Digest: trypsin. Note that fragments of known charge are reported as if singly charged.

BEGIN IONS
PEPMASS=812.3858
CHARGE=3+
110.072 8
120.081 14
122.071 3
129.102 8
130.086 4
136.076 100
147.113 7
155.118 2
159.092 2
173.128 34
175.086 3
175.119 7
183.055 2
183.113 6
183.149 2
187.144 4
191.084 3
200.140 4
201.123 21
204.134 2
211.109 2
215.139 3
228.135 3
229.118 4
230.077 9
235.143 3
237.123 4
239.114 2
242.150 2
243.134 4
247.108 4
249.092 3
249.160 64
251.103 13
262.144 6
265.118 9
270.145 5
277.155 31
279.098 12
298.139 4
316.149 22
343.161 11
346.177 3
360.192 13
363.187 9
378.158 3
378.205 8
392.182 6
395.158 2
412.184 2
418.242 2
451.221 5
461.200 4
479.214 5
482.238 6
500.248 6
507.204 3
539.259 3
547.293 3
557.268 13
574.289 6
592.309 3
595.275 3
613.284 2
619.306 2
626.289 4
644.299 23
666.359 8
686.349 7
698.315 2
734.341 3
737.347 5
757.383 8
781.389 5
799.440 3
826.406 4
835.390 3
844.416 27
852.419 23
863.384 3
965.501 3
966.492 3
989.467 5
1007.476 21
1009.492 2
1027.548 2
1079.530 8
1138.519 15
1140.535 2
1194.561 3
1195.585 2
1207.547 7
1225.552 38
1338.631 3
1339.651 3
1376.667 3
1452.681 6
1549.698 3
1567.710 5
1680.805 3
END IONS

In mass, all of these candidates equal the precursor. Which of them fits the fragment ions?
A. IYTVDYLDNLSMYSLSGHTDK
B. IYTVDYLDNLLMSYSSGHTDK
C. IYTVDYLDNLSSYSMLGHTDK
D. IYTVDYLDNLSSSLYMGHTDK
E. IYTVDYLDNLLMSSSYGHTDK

Which one? A, IYTVDYLDNLSMYSLSGHTDK. How many b and y ions match? 17 for A, 15 for B, 15 for C, 15 for D and 14 for E.

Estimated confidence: firm
Annotation: {"imm Y": 136.076, "a2": 249.160, "y11": 1225.552, "TV-CO internal": 173.128, "b2": 277.155, "y8": 844.416, "y6": 644.299, "TVD internal": 316.149, "y9": 1007.476, "TV internal": 201.123, "y10": 1138.519, "YS internal": 251.103, "b3-H2O": 360.192, "y5": 557.268, "DY internal": 279.098, "LDN internal": 343.161, "y3": 363.187, "YT internal": 265.118, "DN internal": 230.077, "b3": 378.205, "y7": 757.383, "y1-H2O": 129.102, "imm H": 110.072, "y1": 147.113, "y11-H2O": 1207.547, "y4-H2O": 482.238, "DYL internal": 392.182, "y4": 500.248, "b5-H2O": 574.289, "y13": 1452.681, "TV-H2O internal": 183.113, "y14": 1567.710, "y9-H2O": 989.467, "YSLS internal": 451.221, "YTVD internal": 479.214, "b6-H2O": 737.347, "NL-CO internal": 200.140, "y6-H2O": 626.289, "y1-NH3": 130.086, "YT-CO internal": 237.123, "TVD-H2O internal": 298.139, "LD internal": 229.118, "YT-H2O internal": 247.108, "y8-H2O": 826.406, "NL internal": 228.135, "y12": 1338.631, "y15": 1680.805, "y14-H2O": 1549.698, "y5-H2O": 539.259, "y11(2+)": 613.284, "HT internal": 239.114}